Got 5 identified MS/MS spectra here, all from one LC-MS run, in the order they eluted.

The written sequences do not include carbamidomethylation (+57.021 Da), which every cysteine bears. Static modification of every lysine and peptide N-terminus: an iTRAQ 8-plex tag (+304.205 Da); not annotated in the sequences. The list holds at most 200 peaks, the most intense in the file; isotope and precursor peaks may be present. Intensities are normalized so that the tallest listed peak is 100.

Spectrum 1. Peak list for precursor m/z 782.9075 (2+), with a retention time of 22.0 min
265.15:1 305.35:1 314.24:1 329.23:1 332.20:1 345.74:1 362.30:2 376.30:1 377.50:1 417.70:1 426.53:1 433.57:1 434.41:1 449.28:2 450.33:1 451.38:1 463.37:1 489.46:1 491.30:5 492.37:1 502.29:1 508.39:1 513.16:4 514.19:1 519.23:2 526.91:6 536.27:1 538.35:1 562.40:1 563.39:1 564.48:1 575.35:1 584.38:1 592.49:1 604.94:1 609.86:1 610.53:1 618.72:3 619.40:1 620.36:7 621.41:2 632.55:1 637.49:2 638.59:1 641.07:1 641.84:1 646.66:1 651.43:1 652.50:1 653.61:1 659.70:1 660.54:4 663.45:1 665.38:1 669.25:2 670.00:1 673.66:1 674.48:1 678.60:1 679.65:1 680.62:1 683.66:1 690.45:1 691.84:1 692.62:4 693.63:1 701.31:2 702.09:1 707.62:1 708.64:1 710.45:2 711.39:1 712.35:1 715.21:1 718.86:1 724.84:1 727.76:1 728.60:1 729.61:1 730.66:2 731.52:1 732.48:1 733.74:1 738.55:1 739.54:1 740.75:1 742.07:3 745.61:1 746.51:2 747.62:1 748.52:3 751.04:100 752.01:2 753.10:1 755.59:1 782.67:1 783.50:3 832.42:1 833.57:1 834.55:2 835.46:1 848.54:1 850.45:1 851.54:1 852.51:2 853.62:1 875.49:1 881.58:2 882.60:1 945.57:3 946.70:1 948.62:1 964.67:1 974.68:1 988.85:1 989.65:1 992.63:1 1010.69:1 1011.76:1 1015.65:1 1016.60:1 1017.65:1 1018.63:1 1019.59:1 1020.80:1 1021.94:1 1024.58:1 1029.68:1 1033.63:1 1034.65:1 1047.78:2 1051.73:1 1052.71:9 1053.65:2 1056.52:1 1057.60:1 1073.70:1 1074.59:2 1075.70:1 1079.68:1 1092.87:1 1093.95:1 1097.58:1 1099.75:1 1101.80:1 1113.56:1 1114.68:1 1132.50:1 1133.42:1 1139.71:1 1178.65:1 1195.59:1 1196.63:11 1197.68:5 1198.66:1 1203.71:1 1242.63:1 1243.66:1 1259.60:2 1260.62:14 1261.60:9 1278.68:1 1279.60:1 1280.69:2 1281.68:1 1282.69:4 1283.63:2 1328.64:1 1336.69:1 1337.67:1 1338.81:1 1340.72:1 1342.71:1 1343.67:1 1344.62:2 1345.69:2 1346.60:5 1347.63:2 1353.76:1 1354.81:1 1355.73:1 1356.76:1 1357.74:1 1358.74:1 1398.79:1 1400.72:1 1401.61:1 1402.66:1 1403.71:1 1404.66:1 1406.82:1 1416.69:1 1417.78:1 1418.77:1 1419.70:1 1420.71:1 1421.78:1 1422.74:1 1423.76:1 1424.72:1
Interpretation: GEEKPSM[+15.9949]Y
Certainty: high, 90%
Peak identities: [(513.16, "y4+"), (945.57, "y5+"), (362.30, "b1+"), (491.30, "b2+"), (620.36, "b3+"), (1052.71, "b4+"), (526.91, "b4++"), (692.62, "b7++"), (492.37, "b2+ isotope"), (514.19, "y4+ isotope"), (621.41, "b3+ isotope"), (946.70, "y5+ isotope"), (1053.65, "b4+ isotope")]

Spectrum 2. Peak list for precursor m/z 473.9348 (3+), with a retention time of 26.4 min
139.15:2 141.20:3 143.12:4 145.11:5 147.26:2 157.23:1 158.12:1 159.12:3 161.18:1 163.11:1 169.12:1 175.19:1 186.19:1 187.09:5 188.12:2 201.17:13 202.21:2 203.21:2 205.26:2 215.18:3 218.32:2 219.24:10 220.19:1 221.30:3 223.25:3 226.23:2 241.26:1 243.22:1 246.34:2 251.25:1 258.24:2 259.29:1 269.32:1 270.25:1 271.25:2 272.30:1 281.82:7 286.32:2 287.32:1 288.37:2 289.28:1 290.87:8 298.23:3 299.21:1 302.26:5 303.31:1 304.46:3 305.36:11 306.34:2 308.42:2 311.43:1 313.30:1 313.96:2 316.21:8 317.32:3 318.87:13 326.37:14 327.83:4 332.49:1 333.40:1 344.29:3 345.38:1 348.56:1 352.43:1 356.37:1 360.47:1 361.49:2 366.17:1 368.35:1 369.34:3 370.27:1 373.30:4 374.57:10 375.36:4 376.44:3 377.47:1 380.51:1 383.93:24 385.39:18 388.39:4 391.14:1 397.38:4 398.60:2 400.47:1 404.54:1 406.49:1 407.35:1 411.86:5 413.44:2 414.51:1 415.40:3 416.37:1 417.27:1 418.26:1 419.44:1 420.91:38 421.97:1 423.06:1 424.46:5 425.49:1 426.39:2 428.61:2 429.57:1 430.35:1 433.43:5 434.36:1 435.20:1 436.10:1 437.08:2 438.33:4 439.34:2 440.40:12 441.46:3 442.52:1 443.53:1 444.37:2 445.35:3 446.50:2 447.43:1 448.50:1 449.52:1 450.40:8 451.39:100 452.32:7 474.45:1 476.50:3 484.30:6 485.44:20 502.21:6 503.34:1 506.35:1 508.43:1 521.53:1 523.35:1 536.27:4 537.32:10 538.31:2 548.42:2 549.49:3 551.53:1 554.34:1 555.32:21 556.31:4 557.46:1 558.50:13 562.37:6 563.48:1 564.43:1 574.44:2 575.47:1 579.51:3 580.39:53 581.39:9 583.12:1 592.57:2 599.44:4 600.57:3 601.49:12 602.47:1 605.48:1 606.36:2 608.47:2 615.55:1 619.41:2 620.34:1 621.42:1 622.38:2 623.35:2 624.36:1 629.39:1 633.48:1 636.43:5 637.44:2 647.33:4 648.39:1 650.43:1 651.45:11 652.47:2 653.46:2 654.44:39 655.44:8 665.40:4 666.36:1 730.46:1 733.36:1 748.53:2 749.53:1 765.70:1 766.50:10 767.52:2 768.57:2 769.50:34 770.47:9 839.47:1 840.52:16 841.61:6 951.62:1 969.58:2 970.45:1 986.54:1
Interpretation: YSVDAEK
Certainty: very high, 99%
Peak identities: [(451.39, "y1+"), (580.39, "y2+"), (651.45, "y3+"), (326.37, "y3++"), (766.50, "y4+"), (383.93, "y4++"), (555.32, "b2+"), (654.44, "b3+"), (769.50, "b4+"), (385.39, "b4++"), (840.52, "b5+"), (420.91, "b5++"), (485.44, "b6++"), (562.37, "y2-H2O+"), (537.32, "b2-H2O+"), (636.43, "b3-H2O+"), (440.40, "a1+"), (452.32, "y1+ isotope"), (538.31, "b2-H2O+ isotope"), (556.31, "b2+ isotope"), (563.48, "y2-H2O+ isotope"), (581.39, "y2+ isotope"), (637.44, "b3-H2O+ isotope"), (652.47, "y3+ isotope"), (655.44, "b3+ isotope"), (767.52, "y4+ isotope"), (770.47, "b4+ isotope"), (841.61, "b5+ isotope")]

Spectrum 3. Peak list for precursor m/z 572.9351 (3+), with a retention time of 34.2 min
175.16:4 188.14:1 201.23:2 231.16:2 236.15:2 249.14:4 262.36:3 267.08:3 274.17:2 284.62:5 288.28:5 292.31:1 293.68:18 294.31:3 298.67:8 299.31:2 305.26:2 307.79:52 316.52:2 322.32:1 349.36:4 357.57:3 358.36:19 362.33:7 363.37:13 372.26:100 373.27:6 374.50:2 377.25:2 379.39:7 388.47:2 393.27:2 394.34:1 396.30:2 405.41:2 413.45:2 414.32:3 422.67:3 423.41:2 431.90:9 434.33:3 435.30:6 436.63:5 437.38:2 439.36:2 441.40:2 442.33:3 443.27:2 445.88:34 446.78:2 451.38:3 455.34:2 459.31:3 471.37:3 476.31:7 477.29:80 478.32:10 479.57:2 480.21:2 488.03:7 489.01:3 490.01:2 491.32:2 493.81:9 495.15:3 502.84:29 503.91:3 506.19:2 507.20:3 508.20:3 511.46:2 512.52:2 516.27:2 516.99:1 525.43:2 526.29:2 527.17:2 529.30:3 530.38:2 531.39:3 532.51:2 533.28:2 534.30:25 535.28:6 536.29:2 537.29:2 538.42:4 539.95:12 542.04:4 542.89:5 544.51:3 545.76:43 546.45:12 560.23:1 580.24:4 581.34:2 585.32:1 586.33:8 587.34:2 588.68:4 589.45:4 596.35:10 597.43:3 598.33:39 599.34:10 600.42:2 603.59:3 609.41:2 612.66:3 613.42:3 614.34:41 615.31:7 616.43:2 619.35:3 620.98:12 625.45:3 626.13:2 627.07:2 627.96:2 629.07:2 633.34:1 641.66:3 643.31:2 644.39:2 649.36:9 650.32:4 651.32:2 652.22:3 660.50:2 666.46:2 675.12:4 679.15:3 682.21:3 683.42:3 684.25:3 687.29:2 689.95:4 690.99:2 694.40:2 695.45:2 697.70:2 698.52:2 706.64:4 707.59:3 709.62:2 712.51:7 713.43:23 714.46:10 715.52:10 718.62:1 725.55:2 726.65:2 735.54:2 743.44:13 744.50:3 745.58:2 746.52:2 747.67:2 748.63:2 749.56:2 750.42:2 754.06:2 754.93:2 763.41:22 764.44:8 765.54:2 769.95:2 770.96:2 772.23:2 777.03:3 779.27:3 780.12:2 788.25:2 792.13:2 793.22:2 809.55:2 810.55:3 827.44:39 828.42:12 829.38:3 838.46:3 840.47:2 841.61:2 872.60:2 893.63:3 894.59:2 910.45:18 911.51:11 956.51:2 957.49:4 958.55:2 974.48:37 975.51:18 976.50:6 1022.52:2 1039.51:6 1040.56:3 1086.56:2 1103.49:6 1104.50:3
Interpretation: GDHEFNDYM[+15.9949]IR
Certainty: very high, 99%
Peak identities: [(175.16, "y1+"), (288.28, "y2+"), (435.30, "y3+"), (598.33, "y4+"), (713.43, "y5+"), (827.44, "y6+"), (974.48, "y7+"), (1103.49, "y8+"), (620.98, "y9++"), (362.33, "b1+"), (477.29, "b2+"), (614.34, "b3+"), (307.79, "b3++"), (743.44, "b4+"), (372.26, "b4++"), (445.88, "b5++"), (502.84, "b6++"), (715.52, "b9++"), (459.31, "b2-H2O+"), (596.35, "b3-H2O+"), (493.81, "b6-H2O++"), (586.33, "a3+"), (478.32, "b2+ isotope"), (597.43, "b3-H2O+ isotope"), (599.34, "y4+ isotope"), (615.31, "b3+ isotope"), (714.46, "y5+ isotope"), (744.50, "b4+ isotope"), (828.42, "y6+ isotope"), (975.51, "y7+ isotope"), (1104.50, "y8+ isotope")]

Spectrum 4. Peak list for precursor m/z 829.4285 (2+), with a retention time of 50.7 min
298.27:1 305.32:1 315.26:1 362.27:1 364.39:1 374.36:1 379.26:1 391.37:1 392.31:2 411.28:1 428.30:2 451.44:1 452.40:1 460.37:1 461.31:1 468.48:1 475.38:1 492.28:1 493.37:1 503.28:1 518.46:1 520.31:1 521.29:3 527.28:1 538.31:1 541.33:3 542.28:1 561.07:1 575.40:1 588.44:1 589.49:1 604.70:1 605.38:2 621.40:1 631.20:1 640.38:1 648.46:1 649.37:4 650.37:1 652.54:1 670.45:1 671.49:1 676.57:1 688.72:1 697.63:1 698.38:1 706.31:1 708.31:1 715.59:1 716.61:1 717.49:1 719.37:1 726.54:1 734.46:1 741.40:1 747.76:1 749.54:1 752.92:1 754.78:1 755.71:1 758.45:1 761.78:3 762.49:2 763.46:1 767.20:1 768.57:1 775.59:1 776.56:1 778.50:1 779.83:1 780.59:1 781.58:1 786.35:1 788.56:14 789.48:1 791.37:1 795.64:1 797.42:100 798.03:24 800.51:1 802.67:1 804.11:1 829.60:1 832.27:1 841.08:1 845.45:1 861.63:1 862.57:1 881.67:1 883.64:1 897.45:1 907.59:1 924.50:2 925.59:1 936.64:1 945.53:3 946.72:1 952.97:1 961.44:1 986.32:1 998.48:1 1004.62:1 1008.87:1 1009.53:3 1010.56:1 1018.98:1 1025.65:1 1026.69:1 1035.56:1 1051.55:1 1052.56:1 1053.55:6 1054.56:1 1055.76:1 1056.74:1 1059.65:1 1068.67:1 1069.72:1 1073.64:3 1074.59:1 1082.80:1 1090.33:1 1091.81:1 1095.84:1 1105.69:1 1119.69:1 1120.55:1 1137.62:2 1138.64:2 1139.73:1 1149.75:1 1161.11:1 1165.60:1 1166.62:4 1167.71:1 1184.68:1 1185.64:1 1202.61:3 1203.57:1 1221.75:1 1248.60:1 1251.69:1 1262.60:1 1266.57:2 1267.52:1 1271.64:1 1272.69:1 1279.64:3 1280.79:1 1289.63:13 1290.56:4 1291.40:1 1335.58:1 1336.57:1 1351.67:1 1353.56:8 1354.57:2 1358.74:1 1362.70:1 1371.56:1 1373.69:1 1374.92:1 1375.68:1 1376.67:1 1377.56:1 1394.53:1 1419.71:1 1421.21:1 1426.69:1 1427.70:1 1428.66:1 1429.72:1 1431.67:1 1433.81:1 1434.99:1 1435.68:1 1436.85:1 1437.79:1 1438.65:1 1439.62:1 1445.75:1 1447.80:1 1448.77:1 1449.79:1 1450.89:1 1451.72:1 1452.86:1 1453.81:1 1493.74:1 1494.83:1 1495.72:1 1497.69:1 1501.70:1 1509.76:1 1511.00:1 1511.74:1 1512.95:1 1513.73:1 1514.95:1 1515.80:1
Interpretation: SEQFQEILM[+15.9949]GR
Certainty: high, 90%
Peak identities: [(1009.53, "y8+"), (1137.62, "y9+"), (1266.57, "y10+"), (521.29, "b2+"), (649.37, "b3+"), (924.50, "b5+"), (1053.55, "b6+"), (1166.62, "b7+"), (1279.64, "b8+"), (650.37, "b3+ isotope"), (925.59, "b5+ isotope"), (1010.56, "y8+ isotope"), (1054.56, "b6+ isotope"), (1167.71, "b7+ isotope"), (1267.52, "y10+ isotope"), (1280.79, "b8+ isotope")]

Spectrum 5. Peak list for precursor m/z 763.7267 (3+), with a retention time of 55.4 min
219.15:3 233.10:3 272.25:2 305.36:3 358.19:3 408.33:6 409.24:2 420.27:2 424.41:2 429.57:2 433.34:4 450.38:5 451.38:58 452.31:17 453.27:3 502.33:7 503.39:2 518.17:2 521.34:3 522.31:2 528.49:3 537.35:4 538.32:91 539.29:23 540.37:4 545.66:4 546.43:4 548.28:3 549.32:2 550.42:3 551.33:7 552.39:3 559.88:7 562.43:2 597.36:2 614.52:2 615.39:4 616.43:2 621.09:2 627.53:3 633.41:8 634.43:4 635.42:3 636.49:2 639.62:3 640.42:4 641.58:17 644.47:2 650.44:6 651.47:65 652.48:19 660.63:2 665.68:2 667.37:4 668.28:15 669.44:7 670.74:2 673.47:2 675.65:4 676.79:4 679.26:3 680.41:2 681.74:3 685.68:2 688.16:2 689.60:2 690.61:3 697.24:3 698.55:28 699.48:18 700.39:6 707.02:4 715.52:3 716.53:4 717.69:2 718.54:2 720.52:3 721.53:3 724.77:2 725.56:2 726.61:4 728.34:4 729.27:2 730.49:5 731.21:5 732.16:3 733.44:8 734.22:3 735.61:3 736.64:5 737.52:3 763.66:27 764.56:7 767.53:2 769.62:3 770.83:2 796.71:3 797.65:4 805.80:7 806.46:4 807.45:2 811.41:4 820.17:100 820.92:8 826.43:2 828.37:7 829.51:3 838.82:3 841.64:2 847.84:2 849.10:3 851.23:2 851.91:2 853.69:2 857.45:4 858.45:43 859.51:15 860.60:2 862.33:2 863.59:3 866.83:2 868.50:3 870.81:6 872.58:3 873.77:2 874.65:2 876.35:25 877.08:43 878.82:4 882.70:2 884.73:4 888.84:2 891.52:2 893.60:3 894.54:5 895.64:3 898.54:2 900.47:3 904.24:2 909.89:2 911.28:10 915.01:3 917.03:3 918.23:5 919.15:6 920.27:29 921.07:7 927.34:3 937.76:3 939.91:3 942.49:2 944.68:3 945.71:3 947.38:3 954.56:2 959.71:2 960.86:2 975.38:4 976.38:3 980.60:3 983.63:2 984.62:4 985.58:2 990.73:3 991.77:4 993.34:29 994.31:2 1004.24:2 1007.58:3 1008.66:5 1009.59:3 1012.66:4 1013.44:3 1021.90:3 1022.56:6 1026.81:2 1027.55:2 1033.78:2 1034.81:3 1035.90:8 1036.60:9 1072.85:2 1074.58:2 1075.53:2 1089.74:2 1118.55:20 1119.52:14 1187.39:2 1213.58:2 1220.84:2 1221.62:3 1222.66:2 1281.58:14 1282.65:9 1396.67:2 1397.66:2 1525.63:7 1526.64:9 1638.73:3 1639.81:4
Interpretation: M[+15.9949]VFCPYYDEILSK
Certainty: very high, 99%
Peak identities: [(451.38, "y1+"), (538.32, "y2+"), (651.47, "y3+"), (893.60, "y5+"), (1008.66, "y6+"), (668.28, "y8++"), (551.33, "b2+"), (858.45, "b4+"), (1118.55, "b6+"), (1281.58, "b7+"), (641.58, "b7++"), (1396.67, "b8+"), (1525.63, "b9+"), (1638.73, "b10+"), (820.17, "b10++"), (876.35, "b11++"), (920.27, "b12++"), (698.55, "b3+ or b8++"), (539.29, "y2+ isotope"), (552.39, "b2+ isotope"), (652.48, "y3+ isotope"), (859.51, "b4+ isotope"), (1009.59, "y6+ isotope"), (1119.52, "b6+ isotope"), (1282.65, "b7+ isotope"), (1397.66, "b8+ isotope"), (1639.81, "b10+ isotope")]

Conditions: Taxonomy: Rattus rattus. The sample: material: INS-1E insulinoma cells; strain: INS-1E. enzyme=trypsin. MS2 spectra: CID, acquired on LTQ Orbitrap Velos. Fragment masses are of low resolution, good to about 0.5 m/z.